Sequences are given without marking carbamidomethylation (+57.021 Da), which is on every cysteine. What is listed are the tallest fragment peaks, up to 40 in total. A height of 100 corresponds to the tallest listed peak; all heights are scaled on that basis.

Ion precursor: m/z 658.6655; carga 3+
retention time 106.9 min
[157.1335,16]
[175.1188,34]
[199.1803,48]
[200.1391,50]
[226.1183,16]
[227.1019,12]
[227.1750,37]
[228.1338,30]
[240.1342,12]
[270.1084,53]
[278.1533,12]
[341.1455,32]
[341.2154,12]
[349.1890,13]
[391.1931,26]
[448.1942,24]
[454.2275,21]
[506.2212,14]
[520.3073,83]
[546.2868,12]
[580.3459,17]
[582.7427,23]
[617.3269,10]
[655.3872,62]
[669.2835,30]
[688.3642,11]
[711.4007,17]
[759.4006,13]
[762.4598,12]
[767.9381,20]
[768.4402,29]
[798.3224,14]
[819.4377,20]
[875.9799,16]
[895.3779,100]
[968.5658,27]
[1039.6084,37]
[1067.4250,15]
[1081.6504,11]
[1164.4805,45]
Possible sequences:
  NILGTVVLPGDPEYDTDR	0.99
Modifications: none | Chemical formula: C86H136N22O31 | Backbone bonds with an ion: 10 of 17 | Protein: Oxidoreductase, FAD-binding protein (SPOA0208, Q5LL21) | Location: 42-59 | Species: Ruegeria pomeroyi | Neutral mass: 1972.975 Da
Fragment matches:
175.1188,y1+
200.1391,a2+
228.1338,b2+
270.1084,internal PGD
341.2154,b3+
391.1931,y3+
448.1942,y7++
506.2212,y4+
580.3459,b6-H2O+
582.7427,y10++
669.2835,y5+
798.3224,y6+
895.3779,y7+
1067.4250,y9+
1164.4805,y10+

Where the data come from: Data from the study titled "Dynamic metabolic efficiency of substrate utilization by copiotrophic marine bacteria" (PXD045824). Species in the dataset: Alteromonas macleodii and Ruegeria pomeroyi DSS-3. Recorded for this sample: strain: DSS-3; material: cells; medium: acetate. Cleaved with trypsin. Acquisition was done on Orbitrap Fusion.